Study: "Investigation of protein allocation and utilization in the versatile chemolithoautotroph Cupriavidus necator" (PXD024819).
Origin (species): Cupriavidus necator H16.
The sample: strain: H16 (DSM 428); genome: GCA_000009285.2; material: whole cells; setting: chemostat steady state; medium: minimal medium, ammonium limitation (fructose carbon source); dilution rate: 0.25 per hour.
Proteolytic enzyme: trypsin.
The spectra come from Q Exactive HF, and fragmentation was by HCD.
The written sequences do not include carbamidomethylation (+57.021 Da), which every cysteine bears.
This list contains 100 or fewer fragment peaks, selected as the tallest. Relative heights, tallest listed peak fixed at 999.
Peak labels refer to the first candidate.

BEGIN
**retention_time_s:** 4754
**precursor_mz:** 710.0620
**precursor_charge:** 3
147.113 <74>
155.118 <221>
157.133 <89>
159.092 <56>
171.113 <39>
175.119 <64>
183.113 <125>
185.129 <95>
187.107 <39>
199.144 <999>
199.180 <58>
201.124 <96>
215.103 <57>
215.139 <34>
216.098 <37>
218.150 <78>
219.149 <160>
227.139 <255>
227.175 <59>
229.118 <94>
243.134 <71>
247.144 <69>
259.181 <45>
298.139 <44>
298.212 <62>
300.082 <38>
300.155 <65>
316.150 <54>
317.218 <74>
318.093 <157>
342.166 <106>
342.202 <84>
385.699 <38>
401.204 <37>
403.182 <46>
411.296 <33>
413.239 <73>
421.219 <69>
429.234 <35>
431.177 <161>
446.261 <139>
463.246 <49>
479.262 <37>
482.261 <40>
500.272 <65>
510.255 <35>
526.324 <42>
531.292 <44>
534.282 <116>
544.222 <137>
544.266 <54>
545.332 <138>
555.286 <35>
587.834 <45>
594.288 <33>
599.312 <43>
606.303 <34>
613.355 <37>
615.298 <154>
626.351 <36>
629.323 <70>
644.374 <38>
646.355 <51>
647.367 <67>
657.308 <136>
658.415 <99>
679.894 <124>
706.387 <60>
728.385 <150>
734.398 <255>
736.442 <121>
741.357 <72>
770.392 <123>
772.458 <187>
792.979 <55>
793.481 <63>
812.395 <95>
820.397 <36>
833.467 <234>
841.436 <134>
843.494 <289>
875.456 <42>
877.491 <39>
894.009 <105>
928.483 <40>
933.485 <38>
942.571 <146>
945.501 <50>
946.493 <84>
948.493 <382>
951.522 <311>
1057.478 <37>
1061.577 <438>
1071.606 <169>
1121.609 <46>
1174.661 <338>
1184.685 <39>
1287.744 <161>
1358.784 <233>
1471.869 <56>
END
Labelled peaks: a2 = 199.144, y9 = 1061.577, y8 = 948.493, y10 = 1174.661, y17++ = 951.522, b2 = 227.139, y6 = 734.398, y7 = 833.467, y12 = 1358.784, internal DSDL = 431.177, y11 = 1287.744, internal DSD = 318.093, b5 = 544.222, b6 = 657.308, b8 = 841.436, internal SI-H2O = 183.113, y12++ = 679.894, b7 = 770.392, y13++ = 736.442, y4 = 534.282, b3 = 342.166, y16++ = 894.009, internal SI = 201.124, internal IA = 185.129, internal DL = 229.118, internal IA-CO = 157.133, internal DLI = 342.202, y1 = 147.113, internal DLIA = 413.239, y5 = 647.367, y14++ M+1 = 793.481, internal LIA = 298.212, internal LI = 227.175, internal LI-CO = 199.180, internal VD = 215.103, y13 = 1471.869, y14++ = 792.979, internal SDL = 316.150, y3 = 463.246, y10++ = 587.834, y9++ = 531.292, internal SDL-H2O = 298.139, internal VS = 187.107, internal DSD-H2O = 300.082, y11++ = 644.374, internal SDLI = 429.234, internal LIAL = 411.296
Top candidate: (+26.02)-TVDSDLIALLLDVSIACRK (good, 85%); or other (speculative, 15%)
Calculated mass: 2127.1609 Da; Precursor error: +1.5 ppm; Intensity explained: 63%; Taxon: Cupriavidus necator; Residues the ladder does not order: T1-V2, S4-D5, C17-R18